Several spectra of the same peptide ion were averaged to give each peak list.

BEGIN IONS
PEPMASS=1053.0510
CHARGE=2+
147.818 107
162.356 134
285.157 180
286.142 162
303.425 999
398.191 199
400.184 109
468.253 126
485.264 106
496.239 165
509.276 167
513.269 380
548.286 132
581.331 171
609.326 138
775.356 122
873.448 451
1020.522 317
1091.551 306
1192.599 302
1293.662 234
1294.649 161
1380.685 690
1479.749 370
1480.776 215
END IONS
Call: LDGLNIVSTTAFPVEMLER (99%)
Mods: none; Matched intensity: 67%; Bonds covered: 10 of 18; Order taken from the database: L1-G3, L4-N5, P13-E15, M16-R19
Matched peaks:
mz,ion
285.157,int GLN
286.142,b3
400.184,int DGLN
496.239,b5-17
513.269,b5
548.286,y4
609.326,b6-17
873.448,y7
1020.522,y8
1091.551,y9
1192.599,y10
1293.662,y11
1294.649,y11 M+1
1380.685,y12
1479.749,y13
1480.776,y13 M+1

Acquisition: The analysed material came from Escherichia coli. Peptide fragmentation: HCD.